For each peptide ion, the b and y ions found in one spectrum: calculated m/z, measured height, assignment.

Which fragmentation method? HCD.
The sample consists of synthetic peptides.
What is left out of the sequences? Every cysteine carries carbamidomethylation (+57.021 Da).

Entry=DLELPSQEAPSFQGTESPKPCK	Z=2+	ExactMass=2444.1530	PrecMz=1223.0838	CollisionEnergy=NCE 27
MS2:
[229.118, 146] <b2>
[307.143, 11] <y2>
[358.161, 494] <b3>
[404.196, 225] <y3>
[471.245, 112] <b4>
[532.291, 11] <y4>
[568.298, 22] <b5>
[629.344, 112] <y5>
[716.376, 101] <y6>
[783.388, 34] <b7>
[845.419, 34] <y7>
[895.923, 22] <y16^2+>
[912.431, 101] <b8>
[939.439, 22] <y17^2+>
[946.466, 22] <y8>
[983.468, 169] <b9>
[987.965, 1000] <y18^2+>
[1003.488, 112] <y9>
[1044.507, 259] <y19^2+>
[1109.028, 67] <y20^2+>
[1131.546, 56] <y10>
[1165.570, 56] <y21^2+>
[1278.615, 34] <y11>
[1365.647, 22] <y12>
[1442.680, 11] <b13>
[1462.699, 472] <y13>
[1533.737, 169] <y14>
[1662.779, 79] <y15>
[1816.824, 11] <b17>
[1877.870, 22] <y17>
[1974.923, 124] <y18>

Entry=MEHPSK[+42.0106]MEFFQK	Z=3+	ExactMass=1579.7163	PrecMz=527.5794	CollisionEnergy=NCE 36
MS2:
[147.113, 460] <y1>
[261.090, 300] <b2>
[275.171, 300] <y2>
[376.673, 130] <b6^2+>
[398.149, 1000] <b3>
[422.240, 510] <y3>
[506.715, 40] <b8^2+>
[569.308, 630] <y4>
[582.234, 170] <b5>
[592.294, 50] <y9^2+>
[698.351, 590] <y5>
[752.340, 610] <b6>
[829.391, 350] <y6>
[883.380, 160] <b7>
[1012.423, 130] <b8>
[1086.529, 40] <y8>
[1159.491, 40] <b9>
[1183.582, 180] <y9>

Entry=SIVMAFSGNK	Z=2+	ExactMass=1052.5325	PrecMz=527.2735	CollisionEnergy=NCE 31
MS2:
[147.113, 40] <y1>
[201.123, 970] <b2>
[261.156, 50] <y2>
[300.192, 330] <b3>
[318.177, 100] <y3>
[377.681, 30] <y7^2+>
[405.209, 190] <y4>
[427.215, 50] <y8^2+>
[431.232, 20] <b4>
[502.269, 20] <b5>
[552.278, 290] <y5>
[623.315, 710] <y6>
[754.355, 790] <y7>
[853.424, 1000] <y8>

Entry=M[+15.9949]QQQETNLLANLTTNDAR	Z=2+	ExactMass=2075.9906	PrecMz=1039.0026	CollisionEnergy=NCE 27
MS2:
[175.119, 80] <y1>
[246.156, 240] <y2>
[276.101, 310] <b2>
[361.183, 90] <y3>
[404.160, 280] <b3>
[475.226, 150] <y4>
[532.218, 200] <b4>
[576.274, 290] <y5>
[661.261, 190] <b5>
[677.321, 530] <y6>
[762.309, 70] <b6>
[790.405, 270] <y7>
[876.352, 70] <b7>
[901.456, 70] <y16^2+>
[904.448, 570] <y8>
[975.485, 1000] <y9>
[989.436, 240] <b8>
[1088.569, 700] <y10>
[1102.520, 140] <b9>
[1173.557, 70] <b10>
[1201.654, 250] <y11>
[1287.600, 30] <b11>
[1315.696, 300] <y12>
[1400.684, 100] <b12>
[1416.744, 370] <y13>
[1501.732, 20] <b13>
[1545.787, 250] <y14>
[1673.845, 230] <y15>
[1801.904, 70] <y16>

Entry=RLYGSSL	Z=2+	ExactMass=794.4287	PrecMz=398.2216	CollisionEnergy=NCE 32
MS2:
[132.102, 1000] <y1>
[219.134, 440] <y2>
[270.192, 280] <b2>
[306.166, 40] <y3>
[433.256, 300] <b3>
[490.277, 550] <b4>
[577.309, 530] <b5>
[664.341, 610] <b6>

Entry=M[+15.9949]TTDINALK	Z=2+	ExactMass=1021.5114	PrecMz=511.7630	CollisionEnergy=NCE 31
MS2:
[147.113, 320] <y1>
[249.090, 330] <b2>
[260.197, 160] <y2>
[331.234, 150] <y3>
[350.138, 20] <b3>
[387.721, 80] <y7^2+>
[445.277, 350] <y4>
[465.165, 40] <b4>
[558.361, 390] <y5>
[578.249, 10] <b5>
[673.388, 580] <y6>
[692.292, 20] <b6>
[763.329, 40] <b7>
[774.436, 1000] <y7>
[875.483, 280] <y8>